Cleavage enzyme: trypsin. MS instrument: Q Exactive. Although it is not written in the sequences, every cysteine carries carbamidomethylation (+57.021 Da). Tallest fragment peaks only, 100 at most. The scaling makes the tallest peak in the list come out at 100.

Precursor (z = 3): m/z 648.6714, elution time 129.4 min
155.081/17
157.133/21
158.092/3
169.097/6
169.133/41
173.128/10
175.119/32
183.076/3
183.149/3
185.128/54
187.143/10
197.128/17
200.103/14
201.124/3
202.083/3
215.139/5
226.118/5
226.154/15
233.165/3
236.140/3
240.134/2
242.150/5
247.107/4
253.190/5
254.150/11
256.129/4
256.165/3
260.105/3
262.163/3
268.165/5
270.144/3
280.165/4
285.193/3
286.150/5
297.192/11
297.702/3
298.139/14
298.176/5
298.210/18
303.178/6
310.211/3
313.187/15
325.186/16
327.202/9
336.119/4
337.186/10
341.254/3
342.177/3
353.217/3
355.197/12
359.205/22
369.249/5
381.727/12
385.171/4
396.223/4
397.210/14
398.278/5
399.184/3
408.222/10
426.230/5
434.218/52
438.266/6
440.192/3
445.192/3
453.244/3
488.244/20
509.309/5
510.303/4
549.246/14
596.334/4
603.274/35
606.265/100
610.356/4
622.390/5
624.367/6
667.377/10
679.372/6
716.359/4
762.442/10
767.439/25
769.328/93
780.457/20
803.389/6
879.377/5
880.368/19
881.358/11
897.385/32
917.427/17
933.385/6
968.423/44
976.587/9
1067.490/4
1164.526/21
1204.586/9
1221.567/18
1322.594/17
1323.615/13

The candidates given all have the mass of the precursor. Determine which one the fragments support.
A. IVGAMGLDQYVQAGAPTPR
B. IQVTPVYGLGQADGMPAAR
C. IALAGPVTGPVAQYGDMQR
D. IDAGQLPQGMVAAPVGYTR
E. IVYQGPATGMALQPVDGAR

C, namely IALAGPVTGPVAQYGDMQR. b and y ions matched in the spectrum: 1 for A, 2 for B, 17 for C, 1 for D and 2 for E.

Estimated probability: 0.99
Fragment ions:
  606.27 y5+
  769.33 y6+
  185.13 b2+
  434.22 y3+
  968.42 y8+
  169.13 int(PV-CO)
  175.12 y1+
  897.39 y7+
  157.13 a2+
  780.46 b9+
  880.37 y7-NH3+
  298.21 b3+
  1221.57 y11+
  155.08 int(GP)
  197.13 int(PV)
  325.19 int(AGPV)
  313.19 int(ALAG)
  200.10 int(AQ)
  549.25 y4+
  355.20 int(GPVT)
  254.15 int(GPV)
  173.13 int(VT-CO)
  762.44 b9-H2O+
  976.59 b11+
  303.18 y2+
  622.39 b7+
  226.12 int(AGP)
  242.15 int(LAG)
  268.17 int(PVA)
  369.25 b4+
  879.38 y7-H2O+
  298.18 int(PVT)
  286.15 y2-NH3+
  1067.49 y9+
  256.13 int(TGP)
  336.12 int(YGD)
  280.17 int(PVT-H2O)
  396.22 int(PVAQ)
  385.17 y6++
  201.12 int(VT)
  260.11 int(MQ)
  440.19 y7-H2O++
  341.25 a4+
  256.17 int(ALA)
  158.09 y1-NH3+
Probable second peptide in the scan: KVPAEVLSSLNSIDEPSR/3 at m/z 647.68, with y3+ 359.21, y4+ 488.24, y5+ 603.27, b6+ 624.37, y6+ 716.36, y7+ 803.39, y8+ 917.43, y11+ 1204.59